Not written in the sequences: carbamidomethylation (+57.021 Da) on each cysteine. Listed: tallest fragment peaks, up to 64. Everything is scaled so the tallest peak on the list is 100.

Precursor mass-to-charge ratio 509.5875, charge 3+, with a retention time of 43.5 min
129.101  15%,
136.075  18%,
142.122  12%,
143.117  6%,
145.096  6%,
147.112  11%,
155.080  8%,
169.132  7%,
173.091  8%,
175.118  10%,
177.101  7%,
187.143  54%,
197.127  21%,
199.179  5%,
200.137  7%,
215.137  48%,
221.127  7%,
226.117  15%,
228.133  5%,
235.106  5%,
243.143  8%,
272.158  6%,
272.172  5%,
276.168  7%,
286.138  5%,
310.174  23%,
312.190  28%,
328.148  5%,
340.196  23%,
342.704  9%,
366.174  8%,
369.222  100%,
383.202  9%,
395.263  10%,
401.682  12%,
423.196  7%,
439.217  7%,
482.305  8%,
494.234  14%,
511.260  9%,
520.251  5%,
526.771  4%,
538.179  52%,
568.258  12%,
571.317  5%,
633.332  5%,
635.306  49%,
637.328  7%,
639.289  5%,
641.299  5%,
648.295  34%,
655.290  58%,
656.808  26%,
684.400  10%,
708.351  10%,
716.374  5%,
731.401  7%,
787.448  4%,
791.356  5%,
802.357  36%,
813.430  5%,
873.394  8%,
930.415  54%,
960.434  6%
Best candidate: ITPGAR(+0.98)GAFSEEYK
Confidence: good
Other candidates: nothing close
Modified residues: citrullination on R6; Chemical formula: C68H103N17O23; Precursor mass error: -0.4 ppm; Species: Homo sapiens; Order taken from the database: I1-T2, G4-R6
What each peak is:
* 147.112 = y1
* 310.174 = y2
* 439.217 = y3
* 568.258 = y4
* 655.290 = y5
* 328.148 = y5 2+
* 802.357 = y6
* 401.682 = y6 2+
* 873.394 = y7
* 930.415 = y8
* 656.808 = y12 2+
* 215.137 = b2
* 312.190 = b3
* 129.101 = y1-H2O
* 648.295 = y12-NH3 2+
* 197.127 = b2-H2O
* 637.328 = b7-NH3
* 187.143 = a2
* 155.080 = internal-PG
* 226.117 = internal-PGA
* 235.106 = internal-FS
* 383.202 = internal-PGAR(+0.98)
* 511.260 = internal-PGAR(+0.98)GA
* 136.075 = imm. Y

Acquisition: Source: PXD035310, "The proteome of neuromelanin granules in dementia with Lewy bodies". Species of origin: Homo sapiens. Enzyme used for proteolysis: trypsin. MS2 spectra: HCD, acquired on Orbitrap Fusion Lumos.